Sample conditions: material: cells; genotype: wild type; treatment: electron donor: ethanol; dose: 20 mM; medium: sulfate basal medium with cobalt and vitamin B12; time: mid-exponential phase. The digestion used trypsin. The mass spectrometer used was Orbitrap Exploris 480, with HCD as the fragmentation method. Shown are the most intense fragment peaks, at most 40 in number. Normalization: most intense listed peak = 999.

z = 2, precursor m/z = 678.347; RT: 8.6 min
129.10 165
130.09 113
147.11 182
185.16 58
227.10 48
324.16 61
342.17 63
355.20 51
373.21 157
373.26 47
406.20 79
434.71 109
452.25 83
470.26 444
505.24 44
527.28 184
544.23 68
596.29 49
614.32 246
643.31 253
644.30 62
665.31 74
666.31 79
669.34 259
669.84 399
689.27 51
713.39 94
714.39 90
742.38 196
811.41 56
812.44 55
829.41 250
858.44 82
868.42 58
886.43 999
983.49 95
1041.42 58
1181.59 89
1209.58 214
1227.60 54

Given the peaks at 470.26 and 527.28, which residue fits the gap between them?
It works out to 57.02, which fits glycine (G) (residue mass 57.02).

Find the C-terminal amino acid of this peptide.
Lysine (K).

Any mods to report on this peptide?
No modifications to list.

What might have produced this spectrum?
REEEVVSGPPEK
Match confidence: almost certain
Runners-up: none in contention

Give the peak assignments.
y1-18	129.10
y1-17	130.09
y1	147.11
int(PE)	227.10
int(PPE)	324.16
y3-18	355.20
y3	373.21
b7-18^2	406.20
b8-18^2	434.71
y4-18	452.25
y4	470.26
y5	527.28
y6	614.32
b5	643.31
prec-18^2	669.34
prec-17^2	669.84
y7	713.39
b6	742.38
b7-18	811.41
b7	829.41
b8-18	868.42
b8	886.43
b9	983.49
a11	1181.59
b11	1209.58

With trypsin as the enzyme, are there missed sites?
Missed after R1; count 1.

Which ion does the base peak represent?
The ion b8 accounts for m/z 886.43: the first 8 residues (REEEVVSG), charge 1+.